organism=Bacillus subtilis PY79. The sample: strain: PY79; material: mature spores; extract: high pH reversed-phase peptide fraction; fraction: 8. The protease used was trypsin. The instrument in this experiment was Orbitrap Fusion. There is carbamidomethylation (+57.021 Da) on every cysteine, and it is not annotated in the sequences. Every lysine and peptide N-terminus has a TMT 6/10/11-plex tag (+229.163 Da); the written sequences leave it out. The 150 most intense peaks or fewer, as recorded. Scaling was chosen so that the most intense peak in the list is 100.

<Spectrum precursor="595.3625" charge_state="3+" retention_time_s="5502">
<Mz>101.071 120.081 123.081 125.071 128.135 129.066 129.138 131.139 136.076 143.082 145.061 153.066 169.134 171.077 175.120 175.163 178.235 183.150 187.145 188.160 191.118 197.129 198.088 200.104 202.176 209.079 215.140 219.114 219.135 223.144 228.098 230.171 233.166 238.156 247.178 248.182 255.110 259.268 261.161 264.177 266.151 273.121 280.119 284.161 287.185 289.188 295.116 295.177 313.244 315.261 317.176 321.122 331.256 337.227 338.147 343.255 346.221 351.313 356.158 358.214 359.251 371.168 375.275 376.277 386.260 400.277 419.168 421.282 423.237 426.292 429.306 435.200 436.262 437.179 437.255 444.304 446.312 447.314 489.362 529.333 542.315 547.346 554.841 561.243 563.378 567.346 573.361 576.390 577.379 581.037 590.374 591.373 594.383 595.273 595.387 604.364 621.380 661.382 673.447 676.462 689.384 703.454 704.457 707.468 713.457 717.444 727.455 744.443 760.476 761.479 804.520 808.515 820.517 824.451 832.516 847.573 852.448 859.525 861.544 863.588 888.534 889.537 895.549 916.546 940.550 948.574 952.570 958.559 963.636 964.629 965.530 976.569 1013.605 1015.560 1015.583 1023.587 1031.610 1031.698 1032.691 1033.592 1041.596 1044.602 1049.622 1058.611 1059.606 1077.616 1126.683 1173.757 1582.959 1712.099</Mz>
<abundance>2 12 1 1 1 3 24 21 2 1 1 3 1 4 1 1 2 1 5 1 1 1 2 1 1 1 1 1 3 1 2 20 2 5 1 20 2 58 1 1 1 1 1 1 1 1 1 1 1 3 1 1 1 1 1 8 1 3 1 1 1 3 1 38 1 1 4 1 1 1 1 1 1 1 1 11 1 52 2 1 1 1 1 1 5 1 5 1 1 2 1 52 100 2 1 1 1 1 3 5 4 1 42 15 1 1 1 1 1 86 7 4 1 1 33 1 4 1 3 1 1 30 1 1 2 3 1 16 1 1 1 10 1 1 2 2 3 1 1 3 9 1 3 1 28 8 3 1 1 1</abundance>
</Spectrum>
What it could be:
1. ITFIGAGSTIFAK, 99%
Formula: C79[13C]8H140N16[15N]2O21; Mass error: +0.4 ppm; Backbone bonds with an ion: 11 of 12; Source protein: Alpha-galactosidase (melA, O34645); Residues: 4-16; Organism: Bacillus subtilis; Precursor neutral mass: 1783.066 Da; Residues the ladder does not order: I10-F11
Annotation:
101.071: internal GA-28
120.081: immonium F
128.135: tag reporter
129.066: internal GA
129.138: tag reporter
131.139: tag reporter
145.061: internal GS
187.145: internal TI-28
191.118: internal FA-28
197.129: internal TI-18
215.140: internal TI
219.114: internal FA
230.171: tag ion
233.166: internal FI-28
261.161: internal FI
273.121: internal GAGS
315.261: a1
343.255: b1
359.251: y1-17
376.277: y1
426.292: b2-18
429.306: y2-18
444.304: b2
447.314: y2
563.378: a3
573.361: b3-18
591.373: b3
676.462: a4
704.457: b4
707.468: y4
761.479: b5
804.520: a6
808.515: y5
832.516: b6
861.544: a7
889.537: b7
895.549: y6
948.574: a8
952.570: y7
958.559: b8-18
976.569: b8
1049.622: a9
1059.606: b9-18
1077.616: b9